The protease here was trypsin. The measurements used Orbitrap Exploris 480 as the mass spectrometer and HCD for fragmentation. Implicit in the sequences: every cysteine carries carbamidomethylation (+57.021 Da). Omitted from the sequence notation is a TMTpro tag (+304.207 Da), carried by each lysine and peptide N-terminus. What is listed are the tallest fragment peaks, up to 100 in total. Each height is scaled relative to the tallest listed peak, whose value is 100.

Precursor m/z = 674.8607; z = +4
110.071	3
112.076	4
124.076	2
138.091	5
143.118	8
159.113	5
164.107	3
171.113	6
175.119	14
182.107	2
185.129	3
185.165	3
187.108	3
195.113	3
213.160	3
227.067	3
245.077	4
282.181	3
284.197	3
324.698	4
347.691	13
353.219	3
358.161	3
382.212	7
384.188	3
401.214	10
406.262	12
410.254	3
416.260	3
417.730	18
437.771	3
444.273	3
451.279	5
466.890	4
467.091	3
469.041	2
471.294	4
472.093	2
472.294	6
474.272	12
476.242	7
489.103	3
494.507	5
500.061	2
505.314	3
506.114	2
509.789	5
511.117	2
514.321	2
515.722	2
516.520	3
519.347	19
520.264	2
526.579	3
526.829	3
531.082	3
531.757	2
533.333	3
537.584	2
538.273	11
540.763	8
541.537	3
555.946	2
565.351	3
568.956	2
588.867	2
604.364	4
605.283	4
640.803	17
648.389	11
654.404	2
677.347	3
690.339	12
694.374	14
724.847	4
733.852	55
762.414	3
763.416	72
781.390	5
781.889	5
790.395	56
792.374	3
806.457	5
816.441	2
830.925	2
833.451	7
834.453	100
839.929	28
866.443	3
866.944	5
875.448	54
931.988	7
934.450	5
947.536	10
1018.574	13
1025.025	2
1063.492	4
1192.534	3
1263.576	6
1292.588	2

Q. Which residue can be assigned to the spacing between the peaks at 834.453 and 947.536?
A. Gap: 113.083 | Match: leucine or isoleucine (L/I) | Residue mass: 113.084

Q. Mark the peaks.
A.
b5 834.453
b4 763.416
y14^2 790.395
y13^2 733.852
y16^2 875.448
y15^2 839.929
b2 519.347
y11^2 640.803
y5 694.374
y1 175.119
y5^2 347.691
b7 1018.574
y12^2 690.339
b1 406.262
b3 648.389
y4 538.273
b6 947.536
y3 401.214
y9^2 540.763
internal-AV-CO 143.118
y8^2 476.242
y17^2 931.988
internal-AV 171.113
y11-NH3 1263.576
internal-SV-CO 159.113
y14-NH3^2 781.889
y14-H2O^2 781.390
y8-NH3 934.450
a5 806.457
y16-H2O^2 M+1 866.944
y10^2 605.283
y9-NH3 1063.492
y13-H2O^2 724.847
internal-ED 245.077
internal-AI 185.129
y10-NH3 1192.534
y3-NH3 384.188
internal-VL 213.160
internal-IAV 284.197
y5-NH3 677.347
imm(H) 110.071
internal-SV 187.108
y16-H2O^2 866.443
internal-VL-CO 185.165
y6-NH3 792.374
internal-ED-H2O 227.067
internal-IED 358.161
y15-H2O^2 830.925
b5-H2O 816.441
y4-H2O 520.264
y19^2 1025.025
y9-H2O^2 531.757

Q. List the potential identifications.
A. TIEDAIAVLSVAEEAADRHPER
Confidence: near certain, 99%

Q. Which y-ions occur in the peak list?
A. y1, y3, y4, y5, y8, y9, y10, y11, y12, y13, y14, y15, y16, y17 and y19.

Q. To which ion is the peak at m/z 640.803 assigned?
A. m/z 640.803: y11^2, the last 11 residues (AEEAADRHPER), charge 2+.